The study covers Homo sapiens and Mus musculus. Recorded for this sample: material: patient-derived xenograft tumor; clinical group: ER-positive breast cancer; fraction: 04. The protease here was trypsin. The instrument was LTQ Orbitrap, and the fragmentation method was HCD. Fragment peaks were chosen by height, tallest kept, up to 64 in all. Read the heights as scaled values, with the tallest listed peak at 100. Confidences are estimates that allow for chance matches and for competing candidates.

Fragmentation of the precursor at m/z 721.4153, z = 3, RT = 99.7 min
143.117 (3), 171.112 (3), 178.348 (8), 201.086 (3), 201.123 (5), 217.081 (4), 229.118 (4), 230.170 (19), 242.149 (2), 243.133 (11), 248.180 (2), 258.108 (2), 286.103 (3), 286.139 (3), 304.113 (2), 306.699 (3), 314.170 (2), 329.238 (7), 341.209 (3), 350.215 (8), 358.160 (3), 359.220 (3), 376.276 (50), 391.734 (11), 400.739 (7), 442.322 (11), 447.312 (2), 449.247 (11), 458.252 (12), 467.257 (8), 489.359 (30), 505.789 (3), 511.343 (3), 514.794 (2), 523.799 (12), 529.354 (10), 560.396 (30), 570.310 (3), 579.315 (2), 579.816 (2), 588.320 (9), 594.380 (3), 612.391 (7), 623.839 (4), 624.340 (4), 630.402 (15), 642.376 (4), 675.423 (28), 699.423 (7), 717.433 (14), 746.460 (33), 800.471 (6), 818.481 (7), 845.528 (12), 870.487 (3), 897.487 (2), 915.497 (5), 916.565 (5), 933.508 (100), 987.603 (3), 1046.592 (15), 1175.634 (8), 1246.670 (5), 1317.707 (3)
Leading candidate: [+229.1629]-VLSTSTDLEAAVADALK[+229.1629] (confidence 99%)
PTMs: a TMT 6/10/11-plex tag on the N-terminus and a TMT 6/10/11-plex tag on K17; Monoisotopic mass: 2161.2248 Da; Precursor mass error: -0.3 ppm
Ions assigned: int(AV-28) (143.117), int(AV) (171.112), int(EA) (201.086), int(LS) (201.123), int(TD) (217.081), int(DL) (229.118), tag ion (230.170), int(AAV) (242.149), int(LE) (243.133), int(ADA) (258.108), int(STD-18) (286.103), int(VAD) (286.139), int(STD) (304.113), int(LEA) (314.170), b1 (329.238), int(DLE) (358.160), y1 (376.276), b2 (442.322), y2 (489.359), b3-18 (511.343), b3 (529.354), y3 (560.396), b4-18 (612.391), b4 (630.402), y4 (675.423), b5-18 (699.423), b5 (717.433), y5 (746.460), b6-18 (800.471), b6 (818.481), y6 (845.528), b7-18 (915.497), y7 (916.565), b7 (933.508), y8 (987.603), b8 (1046.592), b9 (1175.634), b10 (1246.670), b11 (1317.707)